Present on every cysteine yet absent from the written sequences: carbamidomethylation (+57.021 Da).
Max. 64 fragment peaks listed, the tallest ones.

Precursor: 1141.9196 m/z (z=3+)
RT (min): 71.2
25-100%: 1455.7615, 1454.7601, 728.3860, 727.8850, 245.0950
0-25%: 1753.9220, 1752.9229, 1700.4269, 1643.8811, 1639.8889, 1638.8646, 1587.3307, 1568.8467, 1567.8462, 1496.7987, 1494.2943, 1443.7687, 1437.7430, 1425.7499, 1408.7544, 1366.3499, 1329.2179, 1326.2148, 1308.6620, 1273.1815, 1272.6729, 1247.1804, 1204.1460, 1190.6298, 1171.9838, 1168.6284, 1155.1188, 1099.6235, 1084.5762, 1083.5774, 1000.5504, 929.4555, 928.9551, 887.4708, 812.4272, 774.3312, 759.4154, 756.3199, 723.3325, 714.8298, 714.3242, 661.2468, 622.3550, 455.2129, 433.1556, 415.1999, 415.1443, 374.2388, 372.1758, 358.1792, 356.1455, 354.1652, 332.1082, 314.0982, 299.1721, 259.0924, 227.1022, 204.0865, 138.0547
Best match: TN[+0.9840]DTPMIGTLAGANSLLNALPEEVIQHTFNLK
Confidence: 85%
Modified residues: deamidation on N2; Theoretical neutral mass: 3422.7392 Da; Precursor error: -0.6 ppm; Share of listed intensity explained: 55%; Protein match: Glycinin G1 (GY1, P04776); Taxon: Glycine max
Fragment assignments: internal-LNA (299.17), b3-H2O+ (314.10), b3+ (332.11), internal-PEE (356.15), y3+ (374.24), b4-H2O+ (415.14), b4+ (433.16), internal-PEEV (455.21), y5+ (622.36), b6+ (661.25), y12++ (727.89), y12++ 13C (728.39), b7-H2O+ (756.32), y6+ (759.42), b7+ (774.33), y7+ (887.47), y8+ (1000.55), y9+ (1099.62), y12-NH3+ (1437.74), y12+ (1454.76), y12+ 13C (1455.76), y13+ (1567.85), y13+ 13C (1568.85), y15+ (1752.92), y15+ 13C (1753.92)

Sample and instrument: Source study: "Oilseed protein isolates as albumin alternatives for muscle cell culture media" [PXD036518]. Recorded for this sample: organism: Glycine max; material: soybean protein isolate; extract: alkaline extraction, acid precipitation, soluble at pH 7.2, ultrafiltration 3 kDa. The proteins were cleaved with trypsin. Instrument: Orbitrap Exploris 480, HCD.